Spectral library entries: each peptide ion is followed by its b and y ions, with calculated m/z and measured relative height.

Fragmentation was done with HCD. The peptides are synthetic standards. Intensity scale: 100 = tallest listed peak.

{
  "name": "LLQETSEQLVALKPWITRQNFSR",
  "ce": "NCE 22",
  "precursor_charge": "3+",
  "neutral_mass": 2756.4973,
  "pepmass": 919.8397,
  "mass": [175.119, 227.175, 355.234, 484.277, 585.324, 652.847, 716.894, 773.436, 808.955, 858.489, 915.031, 929.457, 979.060, 1043.581, 1087.097, 1137.621, 1202.143, 1266.172],
  "y": [10, 45, 36, 25, 18, 45, 31, 25, 38, 57, 29, 15, 30, 39, 68, 76, 100, 59],
  "ion": ["y1", "b2", "b3", "b4", "b5", "y10++", "y11++", "y12++", "y13++", "y14++", "y15++", "b8", "y16++", "y17++", "y18++", "y19++", "y20++", "y21++"]
}

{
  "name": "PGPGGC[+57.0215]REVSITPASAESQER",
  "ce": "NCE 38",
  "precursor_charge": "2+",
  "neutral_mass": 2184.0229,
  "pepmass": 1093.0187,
  "mass": [155.081, 175.119, 304.162, 309.156, 366.177, 432.220, 519.252, 526.208, 606.296, 682.309, 719.332, 806.364, 811.352, 830.418, 877.401, 877.412, 910.420, 910.434, 974.454, 997.452, 1015.982, 1075.501, 1110.536, 1188.585, 1211.584, 1275.618, 1374.686, 1466.706, 1503.729, 1666.785],
  "y": [17, 100, 12, 21, 11, 8, 70, 12, 13, 20, 14, 18, 16, 9, 11, 11, 13, 13, 87, 11, 12, 64, 17, 18, 26, 46, 24, 8, 26, 19],
  "ion": ["b2", "y1", "y2", "b4", "b5", "y3", "y4", "b6", "b12++", "b7", "y6", "y7", "b8", "y15++", "y8", "b18++", "b9", "y16++", "y9", "b10", "y19++", "y10", "b11", "y11", "b12", "y12", "y13", "b15", "y14", "b17"]
}

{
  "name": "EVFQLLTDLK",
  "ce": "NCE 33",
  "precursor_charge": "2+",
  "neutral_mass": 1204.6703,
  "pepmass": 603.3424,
  "mass": [147.113, 229.118, 260.197, 376.187, 476.271, 489.287, 589.356, 702.440, 830.498, 977.567],
  "y": [35, 47, 49, 11, 60, 7, 67, 100, 48, 68],
  "ion": ["y1", "b2", "y2", "b3", "y4", "y8++", "y5", "y6", "y7", "y8"]
}